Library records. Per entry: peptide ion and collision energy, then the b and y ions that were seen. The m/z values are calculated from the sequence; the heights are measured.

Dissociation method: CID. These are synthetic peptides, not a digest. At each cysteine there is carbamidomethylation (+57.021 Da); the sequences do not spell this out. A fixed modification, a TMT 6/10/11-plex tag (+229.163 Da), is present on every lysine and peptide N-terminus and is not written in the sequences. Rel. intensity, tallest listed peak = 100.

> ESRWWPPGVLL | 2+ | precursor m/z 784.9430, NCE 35
245.186 = 1 y2
344.254 = 2 y3
359.213 = 5 b1
487.756 = 4 b5++
498.329 = 9 y5
536.282 = 12 b6++
562.324 = 2 y9++
584.809 = 11 b7++
595.381 = 73 y6
602.346 = 10 b3
605.840 = 2 y10++
613.319 = 37 b8++
662.854 = 100 b9++
719.396 = 90 b10++
788.425 = 2 b4
967.540 = 2 y8
974.505 = 58 b5
1071.557 = 6 b6
1123.641 = 1 y9
1210.673 = 7 y10
1225.632 = 5 b8
1324.700 = 9 b9

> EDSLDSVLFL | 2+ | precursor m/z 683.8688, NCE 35
279.170 = 39 y2
392.254 = 17 y3
674.356 = 6 b4
876.415 = 6 b6
975.483 = 50 b7
1088.567 = 100 b8

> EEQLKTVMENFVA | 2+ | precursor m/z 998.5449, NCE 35
359.213 = 1 b1
488.255 = 4 b2
579.277 = 2 y5
594.355 = 10 b6++
616.314 = 4 b3
634.350 = 2 y9++
643.890 = 5 b7++
690.892 = 2 y10++
709.410 = 16 b8++
710.318 = 2 y6
729.398 = 7 b4
773.931 = 21 b9++
809.386 = 3 y7
819.442 = 5 y12++
830.953 = 59 b10++
904.487 = 100 b11++
910.434 = 14 y8
954.021 = 98 b12++
1086.656 = 6 b5
1187.704 = 3 b6
1267.692 = 3 y9
1286.772 = 3 b7
1380.776 = 2 y10
1417.812 = 1 b8
1546.855 = 3 b9
1637.877 = 2 y12

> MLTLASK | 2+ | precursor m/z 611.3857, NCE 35
324.218 = 2 y4++
361.211 = 67 b1
376.276 = 43 y1
463.308 = 73 y2
474.295 = 73 b2
534.345 = 90 y3
575.342 = 66 b3
647.429 = 61 y4
688.427 = 50 b4
748.477 = 100 y5
759.464 = 48 b5
846.496 = 22 b6
861.561 = 82 y6

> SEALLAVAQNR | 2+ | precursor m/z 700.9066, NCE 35
289.162 = 7 y2
317.202 = 20 b1
417.220 = 7 y3
446.245 = 60 b2
478.288 = 27 y9++
488.258 = 27 y4
517.282 = 53 b3
542.809 = 13 y10++
587.326 = 33 y5
630.366 = 80 b4
658.363 = 67 y6
743.450 = 80 b5
771.447 = 47 y7
814.487 = 100 b6
884.531 = 33 y8
913.556 = 73 b7
955.568 = 73 y9
984.593 = 27 b8
1084.611 = 20 y10
1112.651 = 7 b9
1226.694 = 13 b10

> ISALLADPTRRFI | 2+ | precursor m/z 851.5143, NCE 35
343.254 = 2 b1
430.286 = 2 b2
435.271 = 3 y3
501.323 = 4 b3
614.407 = 7 b4
712.433 = 7 b11++
727.492 = 9 b5
785.967 = 5 b12++
789.473 = 81 y6
798.529 = 6 b6
904.500 = 2 y7
913.556 = 100 b7
1267.757 = 1 b10

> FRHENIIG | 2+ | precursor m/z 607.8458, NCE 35
377.239 = 1 b1
400.224 = 10 b4++
457.246 = 42 b5++
513.788 = 61 b6++
533.340 = 8 b2
545.293 = 2 y5
570.330 = 100 b7++
670.399 = 2 b3
682.352 = 3 y6
799.441 = 2 b4
838.453 = 2 y7
913.484 = 2 b5
1026.568 = 4 b6

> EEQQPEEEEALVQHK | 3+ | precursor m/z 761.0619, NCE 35
257.171 = 3 y2++
321.200 = 1 y3++
359.213 = 5 b1
370.734 = 6 y4++
376.276 = 38 y1
427.276 = 4 y5++
462.795 = 6 y6++
488.255 = 5 b2
513.335 = 37 y2
527.316 = 4 y7++
591.838 = 3 y8++
616.314 = 10 b3
641.393 = 30 y3
656.359 = 4 y9++
720.880 = 35 y10++
740.462 = 100 y4
744.373 = 89 b4
769.407 = 2 y11++
833.436 = 3 y12++
841.425 = 1 b5
853.546 = 10 y5
897.465 = 4 y13++
924.583 = 7 y6
953.455 = 14 b14++
961.987 = 8 y14++
970.468 = 15 b6
1053.625 = 13 y7
1099.510 = 15 b7
1182.668 = 2 y8
1228.553 = 5 b8
1311.711 = 1 y9
1357.596 = 4 b9
1428.633 = 7 b10
1541.717 = 7 b11
1640.785 = 4 b12
1768.844 = 2 b13